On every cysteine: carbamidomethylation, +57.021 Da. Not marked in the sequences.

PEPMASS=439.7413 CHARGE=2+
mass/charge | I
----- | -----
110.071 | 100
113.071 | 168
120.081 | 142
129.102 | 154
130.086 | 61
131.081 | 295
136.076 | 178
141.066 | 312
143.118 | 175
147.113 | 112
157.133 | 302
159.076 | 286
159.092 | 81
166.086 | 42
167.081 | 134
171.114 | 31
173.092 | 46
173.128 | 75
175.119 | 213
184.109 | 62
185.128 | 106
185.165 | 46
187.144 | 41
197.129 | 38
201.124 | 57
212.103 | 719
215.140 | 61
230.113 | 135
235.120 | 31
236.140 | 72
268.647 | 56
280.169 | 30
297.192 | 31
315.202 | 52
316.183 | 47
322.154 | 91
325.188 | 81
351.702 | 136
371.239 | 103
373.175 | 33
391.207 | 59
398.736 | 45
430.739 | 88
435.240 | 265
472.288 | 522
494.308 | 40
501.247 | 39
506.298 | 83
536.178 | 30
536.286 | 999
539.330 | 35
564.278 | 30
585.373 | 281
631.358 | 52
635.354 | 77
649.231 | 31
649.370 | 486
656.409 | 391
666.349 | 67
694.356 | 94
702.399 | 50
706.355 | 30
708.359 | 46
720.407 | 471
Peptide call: GTALTLM(ox)R
How sure: high
Modified residues: oxidation on M7
Precursor error: -1.2 ppm
Matched intensity: 72%
Cleavages seen: 6 of 7
Residues the ladder does not order: G1-T2
Annotation: 175.12 -> y1, 322.15 -> y2, 435.24 -> y3, 536.29 -> y4, 268.65 -> y4²⁺, 649.37 -> y5, 325.19 -> y5²⁺, 720.41 -> y6, 159.08 -> b2, 230.11 -> b3, 371.24 -> y3-CH4SO, 472.29 -> y4-CH4SO, 585.37 -> y5-CH4SO, 631.36 -> y5-H2O, 316.18 -> y5-H2O²⁺, 656.41 -> y6-CH4SO, 702.40 -> y6-H2O, 351.70 -> y6-H2O²⁺, 141.07 -> b2-H2O, 212.10 -> b3-H2O, 131.08 -> a2, 430.74 -> precursor-H2O²⁺, 157.13 -> int AL-CO, 173.09 -> int TA, 185.13 -> int AL, 187.14 -> int LT-CO, 197.13 -> int LT-H2O, 215.14 -> int LT

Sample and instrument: Species sampled: Scophthalmus maximus. Sample conditions: material: liver lipid droplets; time: 48 hours post-injection; treatment: PBS injection (control). The proteins had been digested by trypsin. The instrument was Q Exactive HF, and the fragmentation method was HCD.